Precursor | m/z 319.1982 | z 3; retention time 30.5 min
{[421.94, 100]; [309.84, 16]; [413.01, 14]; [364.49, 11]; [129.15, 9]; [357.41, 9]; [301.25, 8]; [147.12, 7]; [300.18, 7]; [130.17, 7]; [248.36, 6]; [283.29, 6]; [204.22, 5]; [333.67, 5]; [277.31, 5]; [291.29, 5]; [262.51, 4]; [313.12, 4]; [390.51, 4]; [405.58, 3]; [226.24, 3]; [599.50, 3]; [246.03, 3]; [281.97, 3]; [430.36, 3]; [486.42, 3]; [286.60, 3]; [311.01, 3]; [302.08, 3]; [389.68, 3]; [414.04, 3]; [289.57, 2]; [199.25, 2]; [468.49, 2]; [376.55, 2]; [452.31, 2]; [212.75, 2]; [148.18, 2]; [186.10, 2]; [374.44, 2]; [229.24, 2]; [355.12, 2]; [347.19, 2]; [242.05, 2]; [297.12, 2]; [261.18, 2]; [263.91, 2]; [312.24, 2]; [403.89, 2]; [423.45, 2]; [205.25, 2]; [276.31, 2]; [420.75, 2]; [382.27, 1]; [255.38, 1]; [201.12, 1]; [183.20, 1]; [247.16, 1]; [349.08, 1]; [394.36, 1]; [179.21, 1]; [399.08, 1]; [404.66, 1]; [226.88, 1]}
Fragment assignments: [(357.41, "y3+"), (486.42, "y4+"), (364.49, "y6++"), (421.94, "y7++"), (129.15, "y1-H2O+"), (413.01, "y7-H2O++")]
Peptide call: IDKIEPLK
Confidence in the match: secure, 98%
Molecular formula: C44H78N10O13
Theoretical neutral mass: 954.5750 Da
Bond coverage: 4 of 7
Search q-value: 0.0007
Neutral mass: 954.573 Da
Order not shown by the fragments: K3-I4, P6-K8

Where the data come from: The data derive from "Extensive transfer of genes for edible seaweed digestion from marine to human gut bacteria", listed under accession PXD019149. Taxonomy: Bacteroides thetaiotaomicron. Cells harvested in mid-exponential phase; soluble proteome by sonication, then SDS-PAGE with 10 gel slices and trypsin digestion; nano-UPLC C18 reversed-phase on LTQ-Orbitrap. Sample conditions: strain: 3731. Digestion of the proteins employed trypsin. Instrument: LTQ Orbitrap Classic (fragmentation by CID). Fragment tolerance: 0.5 m/z.